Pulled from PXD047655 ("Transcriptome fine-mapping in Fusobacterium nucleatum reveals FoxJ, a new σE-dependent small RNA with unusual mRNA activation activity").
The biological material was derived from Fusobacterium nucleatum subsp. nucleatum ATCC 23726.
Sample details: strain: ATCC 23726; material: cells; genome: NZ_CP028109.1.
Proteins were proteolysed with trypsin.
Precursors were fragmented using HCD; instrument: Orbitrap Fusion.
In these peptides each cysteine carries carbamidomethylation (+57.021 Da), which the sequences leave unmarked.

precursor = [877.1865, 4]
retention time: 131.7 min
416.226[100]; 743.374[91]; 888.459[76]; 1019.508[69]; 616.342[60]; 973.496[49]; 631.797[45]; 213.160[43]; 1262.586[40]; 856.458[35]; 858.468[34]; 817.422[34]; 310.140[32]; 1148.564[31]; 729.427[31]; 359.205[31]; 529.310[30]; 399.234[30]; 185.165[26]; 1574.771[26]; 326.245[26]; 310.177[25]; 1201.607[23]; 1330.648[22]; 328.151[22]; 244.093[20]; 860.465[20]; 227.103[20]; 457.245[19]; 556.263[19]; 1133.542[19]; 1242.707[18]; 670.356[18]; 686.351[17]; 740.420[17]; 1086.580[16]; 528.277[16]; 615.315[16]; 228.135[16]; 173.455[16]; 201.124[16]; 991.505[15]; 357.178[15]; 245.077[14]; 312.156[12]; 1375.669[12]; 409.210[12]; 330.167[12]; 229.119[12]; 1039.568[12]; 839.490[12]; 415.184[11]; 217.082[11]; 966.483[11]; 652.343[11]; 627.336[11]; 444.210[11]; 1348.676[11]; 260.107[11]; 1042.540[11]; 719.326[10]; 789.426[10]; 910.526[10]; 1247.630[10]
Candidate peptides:
#1 RLEPSSFAMNELSELNLPETVEYIGASAFYK (99%)
Formula: C158H241N37O51S; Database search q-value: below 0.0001; Protein's organism: Fusobacterium nucleatum
Peak annotations:
m/z 201.124: internal LS
m/z 217.082: internal SE
m/z 227.103: internal EP
m/z 228.135: internal LN
m/z 229.119: internal VE
m/z 244.093: internal NE
m/z 310.140: internal PET-H2O
m/z 310.177: y2
m/z 312.156: internal ELS-H2O
m/z 328.151: internal PET
m/z 330.167: internal ELS
m/z 357.178: internal NEL
m/z 399.234: b3
m/z 409.210: b7++
m/z 444.210: internal NELS
m/z 457.245: y3
m/z 528.277: y4
m/z 556.263: internal PETVE
m/z 615.315: y5
m/z 631.797: b11++
m/z 652.343: b6-H2O
m/z 670.356: b6
m/z 686.351: y6
m/z 719.326: internal PETVEY
m/z 743.374: y7
m/z 789.426: a7
m/z 817.422: b7
m/z 856.458: y8
m/z 860.465: a8
m/z 888.459: b8
m/z 966.483: b17++
m/z 991.505: a9
m/z 1019.508: b9
m/z 1133.542: b10
m/z 1148.564: y10
m/z 1247.630: y11
m/z 1262.586: b11
m/z 1348.676: y12
m/z 1375.669: b12
m/z 1574.771: y14